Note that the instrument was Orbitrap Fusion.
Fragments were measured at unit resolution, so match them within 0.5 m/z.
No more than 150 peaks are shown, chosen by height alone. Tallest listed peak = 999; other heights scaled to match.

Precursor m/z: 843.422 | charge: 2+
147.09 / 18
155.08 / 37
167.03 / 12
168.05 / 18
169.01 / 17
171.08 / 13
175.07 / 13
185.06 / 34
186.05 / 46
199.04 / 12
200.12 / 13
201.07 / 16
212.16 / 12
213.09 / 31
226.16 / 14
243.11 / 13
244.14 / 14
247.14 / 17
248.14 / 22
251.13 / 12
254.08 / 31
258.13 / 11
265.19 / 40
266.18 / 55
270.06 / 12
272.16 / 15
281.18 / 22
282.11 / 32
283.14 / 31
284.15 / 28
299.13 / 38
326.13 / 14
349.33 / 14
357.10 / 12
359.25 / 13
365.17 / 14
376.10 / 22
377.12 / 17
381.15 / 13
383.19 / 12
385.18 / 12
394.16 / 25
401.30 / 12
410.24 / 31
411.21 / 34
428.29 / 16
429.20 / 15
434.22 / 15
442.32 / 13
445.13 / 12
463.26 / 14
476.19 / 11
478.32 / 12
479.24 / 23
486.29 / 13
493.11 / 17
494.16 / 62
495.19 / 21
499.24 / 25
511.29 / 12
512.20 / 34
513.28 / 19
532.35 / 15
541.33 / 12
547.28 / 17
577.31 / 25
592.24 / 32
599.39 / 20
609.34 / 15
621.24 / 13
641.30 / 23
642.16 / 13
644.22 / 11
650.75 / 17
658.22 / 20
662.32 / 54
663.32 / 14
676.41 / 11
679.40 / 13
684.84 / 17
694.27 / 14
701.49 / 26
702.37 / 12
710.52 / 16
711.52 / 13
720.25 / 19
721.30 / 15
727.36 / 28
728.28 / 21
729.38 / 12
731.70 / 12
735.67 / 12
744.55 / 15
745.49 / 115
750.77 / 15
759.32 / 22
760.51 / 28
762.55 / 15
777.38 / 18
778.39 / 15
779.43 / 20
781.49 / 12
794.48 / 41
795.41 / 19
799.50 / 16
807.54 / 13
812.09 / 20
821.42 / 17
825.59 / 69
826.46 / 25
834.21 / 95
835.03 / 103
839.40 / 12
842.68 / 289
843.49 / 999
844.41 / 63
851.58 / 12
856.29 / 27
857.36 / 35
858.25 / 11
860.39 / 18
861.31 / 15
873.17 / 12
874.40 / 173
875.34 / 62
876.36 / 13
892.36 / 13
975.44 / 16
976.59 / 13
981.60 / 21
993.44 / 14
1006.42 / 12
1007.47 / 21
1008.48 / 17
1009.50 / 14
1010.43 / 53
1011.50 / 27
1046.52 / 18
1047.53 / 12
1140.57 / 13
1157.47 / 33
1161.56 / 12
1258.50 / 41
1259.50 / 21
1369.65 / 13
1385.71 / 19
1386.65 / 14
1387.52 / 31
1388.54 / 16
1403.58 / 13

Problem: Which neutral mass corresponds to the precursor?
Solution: Mass (neutral) 1684.829 Da, computed as (m/z − 1.00728) × 2.

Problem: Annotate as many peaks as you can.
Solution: 155.08 y(1); 283.14 y(2); 499.24 y(4); 662.32 y(5); 777.38 y(6); 874.40 y(7); 1010.43 y(8); 1157.47 y(9); 1258.50 y(10); 1387.52 y(11); 694.27 y(11)++; 779.43 y(13)++; 186.05 b(2); 299.13 b(3); 428.29 b(4); 676.41 b(6); 1403.58 b(12); 394.16 y(3)-H2O; 644.22 y(5)-H2O; 759.32 y(6)-H2O; 857.36 y(7)-NH3; 993.44 y(8)-NH3; 1140.57 y(9)-NH3; 1369.65 y(11)-H2O; 168.05 b(2)-H2O; 281.18 b(3)-H2O; 282.11 b(3)-NH3; 410.24 b(4)-H2O; 411.21 b(4)-NH3; 511.29 b(5)-H2O; 512.20 b(5)-NH3; 658.22 b(6)-H2O; 794.48 b(7)-H2O; 892.36 b(8)-NH3; 1006.42 b(9)-H2O; 1007.47 b(9)-NH3; 834.21 p-H2O++; 663.32 y(5) isotope; 858.25 y(7)-NH3 isotope; 875.34 y(7) isotope; 1011.50 y(8) isotope; 1259.50 y(10) isotope; 1388.54 y(11) isotope

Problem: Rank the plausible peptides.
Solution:
- QGLETFK(+8.01)PDYSEQK(+8.01) [0.99]

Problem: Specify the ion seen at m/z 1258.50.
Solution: The identity of the m/z 1258.50 peak is y(10): the last 10 residues (TFKPDYSEQK), charge 1+.